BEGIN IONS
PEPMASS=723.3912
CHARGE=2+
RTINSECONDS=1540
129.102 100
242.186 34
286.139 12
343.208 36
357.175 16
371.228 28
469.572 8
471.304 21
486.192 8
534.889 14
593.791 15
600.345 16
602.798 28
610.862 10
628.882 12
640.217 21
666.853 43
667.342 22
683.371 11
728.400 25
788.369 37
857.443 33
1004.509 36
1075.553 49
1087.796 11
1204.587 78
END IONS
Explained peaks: 343.208 -> y3+ | 471.304 -> y4+ | 600.345 -> y5+ | 728.400 -> y6+ | 857.443 -> y7+ | 1004.509 -> y8+ | 1075.553 -> y9+ | 1204.587 -> y10+ | 602.798 -> y10++ | 666.853 -> y11++ | 242.186 -> b2+ | 371.228 -> b3+ | 593.791 -> y10-H2O++
Sequence: LKEAFEQEKPAR
Probability correct: 99%
Modifications: none
Molecular formula: C64H104N18O20
Monoisotopic mass: 1444.7674 Da
Error: +0.3 ppm
Explained intensity: 61%
Bond coverage: 9 of 11
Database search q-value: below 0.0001
Organism: Bacillus atrophaeus
Neutral mass: 1444.768 Da
Residues whose order the peaks leave open: P10-R12

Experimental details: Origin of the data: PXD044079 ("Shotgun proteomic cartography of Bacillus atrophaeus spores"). The sample material stems from Bacillus atrophaeus ATCC 9372. Recorded for this sample: strain: ATCC 9372; material: spores; extract: SDS-PAGE single band, trypsin digest. Proteins were digested with trypsin. Instrument for these spectra: Q Exactive HF.